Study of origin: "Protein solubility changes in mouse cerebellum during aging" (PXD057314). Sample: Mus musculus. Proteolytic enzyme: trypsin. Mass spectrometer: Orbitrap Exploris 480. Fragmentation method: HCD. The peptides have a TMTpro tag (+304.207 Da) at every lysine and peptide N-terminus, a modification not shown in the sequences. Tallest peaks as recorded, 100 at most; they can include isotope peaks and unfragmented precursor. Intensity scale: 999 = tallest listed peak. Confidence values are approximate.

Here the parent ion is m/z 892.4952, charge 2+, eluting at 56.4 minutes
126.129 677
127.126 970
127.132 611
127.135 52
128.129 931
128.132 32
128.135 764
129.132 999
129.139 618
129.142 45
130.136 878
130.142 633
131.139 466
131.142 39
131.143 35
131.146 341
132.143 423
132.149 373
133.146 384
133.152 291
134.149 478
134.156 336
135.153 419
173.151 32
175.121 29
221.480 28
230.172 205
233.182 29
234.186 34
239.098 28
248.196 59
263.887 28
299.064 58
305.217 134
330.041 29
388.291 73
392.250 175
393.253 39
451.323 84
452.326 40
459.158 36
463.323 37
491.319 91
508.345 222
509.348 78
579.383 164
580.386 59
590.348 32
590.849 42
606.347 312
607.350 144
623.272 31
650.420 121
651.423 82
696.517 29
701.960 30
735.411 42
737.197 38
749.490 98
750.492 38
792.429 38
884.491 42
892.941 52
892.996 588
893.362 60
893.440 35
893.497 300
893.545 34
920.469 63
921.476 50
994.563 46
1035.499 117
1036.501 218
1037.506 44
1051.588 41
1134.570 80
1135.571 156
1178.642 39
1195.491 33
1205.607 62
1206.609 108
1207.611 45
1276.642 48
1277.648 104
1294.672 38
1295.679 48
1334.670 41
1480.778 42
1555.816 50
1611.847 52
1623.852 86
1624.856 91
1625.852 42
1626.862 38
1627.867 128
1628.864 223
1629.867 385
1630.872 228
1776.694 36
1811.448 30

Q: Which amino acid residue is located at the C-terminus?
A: Lysine, written K.

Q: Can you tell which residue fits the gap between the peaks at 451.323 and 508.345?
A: Subtraction gives 57.022, which matches the residue mass of glycine (G) (57.021).

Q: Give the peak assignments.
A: 129.132 -> tag reporter, 127.126 -> tag reporter, 128.129 -> tag reporter, 130.136 -> tag reporter, 128.135 -> tag reporter, 126.129 -> tag reporter, 130.142 -> tag reporter, 129.139 -> tag reporter, 127.132 -> tag reporter, 134.149 -> tag reporter, 131.139 -> tag reporter, 132.143 -> tag reporter, 135.153 -> tag reporter, 133.146 -> tag reporter, 132.149 -> tag reporter, 131.146 -> tag reporter, 134.156 -> tag reporter, 606.347 -> b3, 133.152 -> tag reporter, 508.345 -> y2, 392.250 -> b1, 579.383 -> y3, 607.350 -> b3 isotope, 305.217 -> cleaved tag, 650.420 -> y4, 1035.499 -> b7, 749.490 -> y5, 491.319 -> b2, 451.323 -> y1, 651.423 -> y4 isotope, 1134.570 -> b8, 509.348 -> y2 isotope, 920.469 -> b6, 1205.607 -> b9, 580.386 -> y3 isotope, 127.135 -> tag reporter, 921.476 -> b6 isotope, 1276.642 -> b10, 129.142 -> tag reporter, 452.326 -> y1 isotope, 131.142 -> tag reporter, 393.253 -> b1 isotope, 1178.642 -> y9, 750.492 -> y5 isotope, 463.323 -> a2, 131.143 -> tag reporter, 128.132 -> tag reporter

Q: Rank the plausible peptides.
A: SVDQGEDVAAGK, probability 99%